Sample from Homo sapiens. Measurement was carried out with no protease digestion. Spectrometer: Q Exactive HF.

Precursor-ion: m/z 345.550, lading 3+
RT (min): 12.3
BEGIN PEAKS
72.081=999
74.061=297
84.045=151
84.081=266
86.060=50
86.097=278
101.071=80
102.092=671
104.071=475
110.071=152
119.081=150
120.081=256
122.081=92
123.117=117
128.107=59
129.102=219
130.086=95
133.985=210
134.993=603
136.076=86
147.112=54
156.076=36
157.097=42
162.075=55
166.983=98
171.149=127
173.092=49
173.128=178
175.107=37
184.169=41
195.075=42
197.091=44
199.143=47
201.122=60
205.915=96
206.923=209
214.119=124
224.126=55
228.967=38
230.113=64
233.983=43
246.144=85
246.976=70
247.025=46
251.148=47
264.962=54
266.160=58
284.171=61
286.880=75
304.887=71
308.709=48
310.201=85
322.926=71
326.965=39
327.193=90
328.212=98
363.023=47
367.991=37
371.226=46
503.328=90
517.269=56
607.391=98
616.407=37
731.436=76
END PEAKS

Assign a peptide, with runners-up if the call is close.
VVTQPLLHK 90%

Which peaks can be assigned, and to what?
147.112  y1
74.061  y1++
284.171  y2
607.391  y5
199.143  b2
129.102  y1-H2O
130.086  y1-NH3
266.160  y2-H2O
171.149  a2
72.081  imm. V
84.045  imm. Q-NH3
84.081  imm. K-NH3
86.097  imm. L/I
101.071  imm. Q
110.071  imm. H

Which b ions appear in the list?
b2.

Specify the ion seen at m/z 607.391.
m/z 607.391 is assigned as y5, that is, the last 5 residues (PLLHK), charge 1+.

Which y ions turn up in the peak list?
y1, y2 and y5.